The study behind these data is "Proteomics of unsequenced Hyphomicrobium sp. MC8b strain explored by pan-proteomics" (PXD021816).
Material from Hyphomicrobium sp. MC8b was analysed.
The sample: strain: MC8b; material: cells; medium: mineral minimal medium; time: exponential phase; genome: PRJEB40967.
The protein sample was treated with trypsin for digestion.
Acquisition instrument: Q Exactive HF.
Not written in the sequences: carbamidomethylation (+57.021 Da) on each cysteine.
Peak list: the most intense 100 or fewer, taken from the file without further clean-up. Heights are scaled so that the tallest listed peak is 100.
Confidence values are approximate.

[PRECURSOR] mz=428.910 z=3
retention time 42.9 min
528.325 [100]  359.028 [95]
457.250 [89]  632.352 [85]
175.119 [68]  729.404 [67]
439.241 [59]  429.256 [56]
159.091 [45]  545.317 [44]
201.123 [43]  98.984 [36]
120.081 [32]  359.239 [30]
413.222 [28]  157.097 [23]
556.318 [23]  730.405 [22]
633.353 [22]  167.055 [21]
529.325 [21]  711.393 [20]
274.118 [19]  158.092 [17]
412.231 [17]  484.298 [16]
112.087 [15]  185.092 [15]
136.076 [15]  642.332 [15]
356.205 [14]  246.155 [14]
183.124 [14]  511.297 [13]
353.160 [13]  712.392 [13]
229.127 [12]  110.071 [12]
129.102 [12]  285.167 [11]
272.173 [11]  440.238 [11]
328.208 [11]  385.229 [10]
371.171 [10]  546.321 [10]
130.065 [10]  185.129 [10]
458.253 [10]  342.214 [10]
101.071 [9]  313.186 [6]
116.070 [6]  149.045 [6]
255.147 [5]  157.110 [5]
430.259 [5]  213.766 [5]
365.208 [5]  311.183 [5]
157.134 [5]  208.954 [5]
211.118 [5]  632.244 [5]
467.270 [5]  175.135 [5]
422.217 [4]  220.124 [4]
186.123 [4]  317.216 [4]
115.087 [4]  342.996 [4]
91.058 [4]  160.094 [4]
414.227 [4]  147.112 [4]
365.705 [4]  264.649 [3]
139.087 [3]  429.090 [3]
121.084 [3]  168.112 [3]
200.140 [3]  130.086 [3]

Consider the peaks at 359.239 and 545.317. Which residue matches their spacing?
The gap amounts to 186.078; the matching residue is tryptophan (W) at residue mass 186.079.

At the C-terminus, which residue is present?
Arginine (R).

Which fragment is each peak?
112.087 → immonium R-NH3
157.097 → internal PS-CO
157.110 → y1-H2O
157.134 → internal LA-CO
158.092 → y1-NH3
159.091 → immonium W
160.094 → immonium W 13C
175.119 → y1
185.092 → internal PS
185.129 → internal LA
201.123 → internal TV
211.118 → b2-NH3
220.124 → b5-H2O²⁺
229.127 → b5²⁺
246.155 → y2
264.649 → y4-NH3²⁺
274.118 → internal SW
285.167 → b3
328.208 → a4
342.214 → y3-NH3
353.160 → internal PSW-H2O
356.205 → b4
359.239 → y3
365.208 → y6²⁺
371.171 → internal PSW
429.256 → a5
430.259 → a5 13C
439.241 → b5-H2O
457.250 → b5
458.253 → b5 13C
528.325 → a6
529.325 → a6 13C
545.317 → y4
546.321 → y4 13C
556.318 → b6
632.352 → y5
633.353 → y5 13C
711.393 → y6-H2O
712.392 → y6-H2O 13C
729.404 → y6
730.405 → y6 13C

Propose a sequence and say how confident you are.
RAGATVPSWLAR, 0.99

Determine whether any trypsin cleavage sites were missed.
The number of missed sites is 1: after R1.

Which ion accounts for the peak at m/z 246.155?
You are looking at y2 at m/z 246.155, which corresponds to the last 2 residues (AR), charge 1+.

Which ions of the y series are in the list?
y1, y2, y3, y4, y5 and y6.